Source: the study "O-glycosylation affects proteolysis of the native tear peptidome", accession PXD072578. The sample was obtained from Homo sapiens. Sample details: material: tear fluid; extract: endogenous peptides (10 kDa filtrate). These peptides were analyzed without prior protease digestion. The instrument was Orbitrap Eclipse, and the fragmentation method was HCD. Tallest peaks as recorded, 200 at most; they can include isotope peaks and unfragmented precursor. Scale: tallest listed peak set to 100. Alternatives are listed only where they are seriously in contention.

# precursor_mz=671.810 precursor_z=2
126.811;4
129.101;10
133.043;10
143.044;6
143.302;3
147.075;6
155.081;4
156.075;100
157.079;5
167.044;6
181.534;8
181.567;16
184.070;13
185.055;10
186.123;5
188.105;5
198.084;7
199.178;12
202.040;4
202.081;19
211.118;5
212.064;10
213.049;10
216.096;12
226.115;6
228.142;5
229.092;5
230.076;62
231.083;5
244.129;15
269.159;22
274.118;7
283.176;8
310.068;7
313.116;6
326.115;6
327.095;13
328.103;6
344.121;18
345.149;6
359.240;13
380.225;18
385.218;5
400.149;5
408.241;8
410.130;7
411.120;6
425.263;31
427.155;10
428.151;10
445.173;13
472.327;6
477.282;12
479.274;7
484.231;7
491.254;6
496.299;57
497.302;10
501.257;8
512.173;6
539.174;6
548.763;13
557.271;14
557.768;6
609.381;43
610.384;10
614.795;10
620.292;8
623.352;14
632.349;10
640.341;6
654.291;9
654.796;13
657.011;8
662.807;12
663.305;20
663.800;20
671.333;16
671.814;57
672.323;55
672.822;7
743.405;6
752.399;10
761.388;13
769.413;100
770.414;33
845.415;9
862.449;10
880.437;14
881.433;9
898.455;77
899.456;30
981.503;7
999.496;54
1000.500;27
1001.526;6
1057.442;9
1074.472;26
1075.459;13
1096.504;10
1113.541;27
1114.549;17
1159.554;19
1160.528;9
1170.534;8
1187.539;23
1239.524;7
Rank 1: NDNTEC[+57.0215]LARLH
Assignment confidence: 99%
Runners-up: n/a
Chemical formula: C53H87N19O20S; Bond coverage: 10 of 10; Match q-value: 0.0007; From protein: Lactotransferrin (LTF, P02788); Precursor neutral mass: 1341.605 Da; Order taken from the database: none
Ion assignments: 133.043 -> immonium C(cam), 156.075 -> y1, 157.079 -> y1 M+1, 202.081 -> a2, 212.064 -> b2-H2O, 213.049 -> b2-NH3, 216.096 -> int. NT, 230.076 -> b2, 269.159 -> y2, 326.115 -> b3-H2O, 327.095 -> b3-NH3, 344.121 -> b3, 408.241 -> y3-NH3, 425.263 -> y3, 427.155 -> b4-H2O, 445.173 -> b4, 479.274 -> y4-NH3, 491.254 -> y8-H2O^2, 496.299 -> y4, 497.302 -> y4 M+1, 501.257 -> int. C[+57.0215]LAR, 548.763 -> y9-NH3^2, 557.271 -> y9^2, 557.768 -> y9^2 M+1, 609.381 -> y5, 610.384 -> y5 M+1, 614.795 -> y10^2, 662.807 -> parent-H2O^2, 663.305 -> parent-NH3^2, 671.814 -> parent^2, 752.399 -> y6-NH3, 769.413 -> y6, 770.414 -> y6 M+1, 880.437 -> y7-H2O, 881.433 -> y7-H2O M+1, 898.455 -> y7, 899.456 -> y7 M+1, 981.503 -> y8-H2O, 999.496 -> y8, 1000.500 -> y8 M+1, 1057.442 -> b9-NH3, 1074.472 -> b9, 1096.504 -> y9-NH3, 1113.541 -> y9, 1114.549 -> y9 M+1, 1159.554 -> a10, 1170.534 -> b10-NH3, 1187.539 -> b10